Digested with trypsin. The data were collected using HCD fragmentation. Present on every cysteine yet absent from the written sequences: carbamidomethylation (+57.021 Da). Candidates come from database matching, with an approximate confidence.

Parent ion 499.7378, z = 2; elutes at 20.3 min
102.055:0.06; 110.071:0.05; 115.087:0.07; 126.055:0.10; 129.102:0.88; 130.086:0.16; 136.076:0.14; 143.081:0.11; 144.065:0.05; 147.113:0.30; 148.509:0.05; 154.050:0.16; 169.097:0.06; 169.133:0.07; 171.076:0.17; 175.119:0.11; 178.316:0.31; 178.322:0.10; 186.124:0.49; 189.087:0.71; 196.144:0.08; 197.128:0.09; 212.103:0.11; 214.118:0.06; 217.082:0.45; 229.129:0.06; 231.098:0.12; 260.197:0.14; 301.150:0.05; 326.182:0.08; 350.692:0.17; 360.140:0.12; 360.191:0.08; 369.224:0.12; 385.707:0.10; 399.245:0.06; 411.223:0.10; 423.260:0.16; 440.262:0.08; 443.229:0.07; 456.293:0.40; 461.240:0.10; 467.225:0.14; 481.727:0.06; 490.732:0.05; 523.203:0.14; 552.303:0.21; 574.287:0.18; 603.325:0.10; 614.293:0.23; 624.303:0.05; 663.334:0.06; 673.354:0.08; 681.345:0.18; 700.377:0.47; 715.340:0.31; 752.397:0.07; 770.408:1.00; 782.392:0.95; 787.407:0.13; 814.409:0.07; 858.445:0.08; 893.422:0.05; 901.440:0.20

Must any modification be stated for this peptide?
Nope.

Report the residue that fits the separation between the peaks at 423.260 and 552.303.
Between the peaks lies a gap of 129.043, matching glutamate (E), for which the residue mass is 129.043.

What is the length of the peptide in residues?
Peptide length = 8 residues.

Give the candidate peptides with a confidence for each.
SETEEYLK (very high, 99%)

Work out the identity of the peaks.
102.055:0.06 immonium E; 110.071:0.05 none; 115.087:0.07 none; 126.055:0.10 none; 129.102:0.88 y1-H2O; 130.086:0.16 y1-NH3; 136.076:0.14 immonium Y; 143.081:0.11 none; 144.065:0.05 none; 147.113:0.30 y1; 148.509:0.05 none; 154.050:0.16 none; 169.097:0.06 none; 169.133:0.07 none; 171.076:0.17 none; 175.119:0.11 none; 178.316:0.31 none; 178.322:0.10 none; 186.124:0.49 none; 189.087:0.71 a2; 196.144:0.08 none; 197.128:0.09 none; 212.103:0.11 none; 214.118:0.06 none; 217.082:0.45 b2; 229.129:0.06 none; 231.098:0.12 none; 260.197:0.14 y2; 301.150:0.05 none; 326.182:0.08 none; 350.692:0.17 none; 360.140:0.12 internal-ETE; 360.191:0.08 none; 369.224:0.12 none; 385.707:0.10 none; 399.245:0.06 none; 411.223:0.10 none; 423.260:0.16 y3; 440.262:0.08 none; 443.229:0.07 none; 456.293:0.40 none; 461.240:0.10 none; 467.225:0.14 none; 481.727:0.06 none; 490.732:0.05 parent-H2O(2+); 523.203:0.14 internal-TEEY; 552.303:0.21 y4; 574.287:0.18 none; 603.325:0.10 none; 614.293:0.23 none; 624.303:0.05 none; 663.334:0.06 y5-H2O; 673.354:0.08 none; 681.345:0.18 y5; 700.377:0.47 none; 715.340:0.31 none; 752.397:0.07 none; 770.408:1.00 none; 782.392:0.95 y6; 787.407:0.13 none; 814.409:0.07 none; 858.445:0.08 none; 893.422:0.05 y7-H2O; 901.440:0.20 none
Likely interfering peptide: RKNPTSVTFYER (3+), giving 175.119 -> y1, 399.245 -> b3, 467.225 -> y3, 614.293 -> y4, 715.340 -> y5, 814.409 -> y6, 901.440 -> y7